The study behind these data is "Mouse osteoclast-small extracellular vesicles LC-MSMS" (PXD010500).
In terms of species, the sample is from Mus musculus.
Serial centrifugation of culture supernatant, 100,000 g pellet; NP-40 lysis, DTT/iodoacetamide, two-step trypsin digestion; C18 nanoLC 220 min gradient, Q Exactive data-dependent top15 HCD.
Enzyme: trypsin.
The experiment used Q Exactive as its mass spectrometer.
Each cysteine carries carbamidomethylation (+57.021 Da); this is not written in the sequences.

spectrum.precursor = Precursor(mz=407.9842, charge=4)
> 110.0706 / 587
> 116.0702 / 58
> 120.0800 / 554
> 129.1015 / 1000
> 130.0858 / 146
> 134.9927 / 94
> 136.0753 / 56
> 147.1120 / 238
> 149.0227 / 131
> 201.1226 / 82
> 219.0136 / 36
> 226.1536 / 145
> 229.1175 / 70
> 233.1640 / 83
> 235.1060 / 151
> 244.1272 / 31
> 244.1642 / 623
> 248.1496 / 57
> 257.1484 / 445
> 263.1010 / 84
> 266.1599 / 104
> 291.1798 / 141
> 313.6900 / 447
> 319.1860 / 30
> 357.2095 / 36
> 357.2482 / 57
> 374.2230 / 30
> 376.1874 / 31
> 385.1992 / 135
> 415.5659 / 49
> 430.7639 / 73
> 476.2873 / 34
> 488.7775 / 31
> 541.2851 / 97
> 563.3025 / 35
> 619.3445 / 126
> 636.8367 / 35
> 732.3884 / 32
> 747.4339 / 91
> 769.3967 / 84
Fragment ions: 147.1120 = y1; 244.1642 = y2; 357.2482 = y3; 619.3445 = y5; 747.4339 = y6; 374.2230 = y6^2; 430.7639 = y7^2; 266.1599 = b2; 541.2851 = b5; 769.3967 = b7; 385.1992 = b7^2; 563.3025 = b10^2; 636.8367 = b11^2; 129.1015 = y1-H2O; 130.0858 = y1-NH3; 226.1536 = y2-H2O; 248.1496 = b2-H2O; 319.1860 = b3-H2O; 201.1226 = LD-CO internal; 229.1175 = LD internal; 235.1060 = DF-CO internal; 244.1272 = KD internal; 263.1010 = DF internal; 357.2095 = DLK internal; 376.1874 = FLD internal; 110.0706 = immonium H; 120.0800 = immonium F
Rank 1: HKAGFLDLKDFLPK [0.99]
Modifications: none | Molecular formula: C78H121N19O19 | Calculated monoisotopic mass: 1627.9086 Da | Species: Mus musculus | Observed mass: 1627.908 Da